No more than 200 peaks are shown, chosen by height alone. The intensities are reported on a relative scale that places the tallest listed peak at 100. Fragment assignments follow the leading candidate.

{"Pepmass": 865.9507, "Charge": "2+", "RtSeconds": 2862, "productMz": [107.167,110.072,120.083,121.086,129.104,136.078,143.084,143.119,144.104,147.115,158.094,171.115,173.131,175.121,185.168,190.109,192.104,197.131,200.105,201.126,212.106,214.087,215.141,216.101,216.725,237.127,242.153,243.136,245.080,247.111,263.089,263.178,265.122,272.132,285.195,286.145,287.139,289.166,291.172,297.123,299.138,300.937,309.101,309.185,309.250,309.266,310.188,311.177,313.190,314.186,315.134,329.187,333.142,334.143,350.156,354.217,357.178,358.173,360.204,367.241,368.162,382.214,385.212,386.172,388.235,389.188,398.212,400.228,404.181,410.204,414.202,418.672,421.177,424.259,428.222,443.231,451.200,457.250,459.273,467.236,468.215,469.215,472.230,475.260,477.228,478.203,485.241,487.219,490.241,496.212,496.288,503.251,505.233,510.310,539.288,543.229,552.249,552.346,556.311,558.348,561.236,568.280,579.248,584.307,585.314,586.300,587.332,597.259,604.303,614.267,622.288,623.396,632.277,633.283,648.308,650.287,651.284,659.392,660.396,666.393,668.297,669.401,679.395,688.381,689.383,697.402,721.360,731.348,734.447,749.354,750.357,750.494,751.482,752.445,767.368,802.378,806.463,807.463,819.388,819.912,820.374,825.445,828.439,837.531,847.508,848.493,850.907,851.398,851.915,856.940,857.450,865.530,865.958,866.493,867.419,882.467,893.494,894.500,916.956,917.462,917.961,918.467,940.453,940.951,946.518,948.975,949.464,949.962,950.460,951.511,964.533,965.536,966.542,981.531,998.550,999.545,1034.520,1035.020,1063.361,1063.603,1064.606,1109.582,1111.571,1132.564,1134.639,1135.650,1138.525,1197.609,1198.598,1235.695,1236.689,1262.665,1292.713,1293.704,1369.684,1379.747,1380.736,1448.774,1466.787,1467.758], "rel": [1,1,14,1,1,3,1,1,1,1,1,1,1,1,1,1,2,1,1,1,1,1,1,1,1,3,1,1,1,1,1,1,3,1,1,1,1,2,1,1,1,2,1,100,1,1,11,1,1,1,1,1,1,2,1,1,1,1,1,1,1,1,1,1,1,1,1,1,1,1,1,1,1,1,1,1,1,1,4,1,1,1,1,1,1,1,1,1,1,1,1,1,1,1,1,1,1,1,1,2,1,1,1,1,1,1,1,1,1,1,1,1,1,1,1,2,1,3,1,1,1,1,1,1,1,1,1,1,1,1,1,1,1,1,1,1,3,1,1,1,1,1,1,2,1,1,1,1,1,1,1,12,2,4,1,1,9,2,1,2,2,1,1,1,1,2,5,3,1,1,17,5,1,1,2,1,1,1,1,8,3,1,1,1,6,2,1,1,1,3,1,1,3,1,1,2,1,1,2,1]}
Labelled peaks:
ion	m/z
y1	175.121
y2	289.166
y3	388.235
y4	459.273
y5	558.348
y6	659.392
y7	806.463
y8	893.494
y9	964.533
y10	1063.603
y11	1134.639
y12	1235.695
y13	1292.713
y14	1379.747
y15	1466.787
b2	265.122
b5	496.212
b6	597.259
b7	668.297
b8	767.368
y1-NH3	158.094
y9-H2O	946.518
y15-H2O	1448.774
b2-H2O	247.111
b3-H2O	334.143
b4-H2O	421.177
b5-H2O	478.203
b6-H2O	579.248
b7-H2O	650.287
b8-H2O	749.354
a2	237.127
a5	468.215
prec-H2O 2+	856.940
AV-CO internal	143.119
AV internal	171.115
TV-CO internal	173.131
TV internal	201.126
AVA internal	242.153
GTAV internal	329.187
TSSG internal	333.142
Imm-F	120.083
Imm-Y	136.078
Imm-F M+1	121.086
y6 M+1	660.396
b8-H2O M+1	750.357
y7 M+1	807.463
y8 M+1	894.500
y9 M+1	965.536
y9 M+2	966.542
y10 M+1	1064.606
y11 M+1	1135.650
y12 M+1	1236.689
Ranking:
1) YTSSGTAVASFTVAVNR, 0.99
PTMs: none
Elemental formula: C75H119N21O26
Error: +13.5 ppm
Explained intensity: 35%
Backbone bonds with an ion: 15 of 16
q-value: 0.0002

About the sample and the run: The sample: material: bacterial cells; medium: meat simulation medium; time: exponential growth phase. The proteins underwent trypsin digestion. Acquired on Q Exactive HF-X with HCD.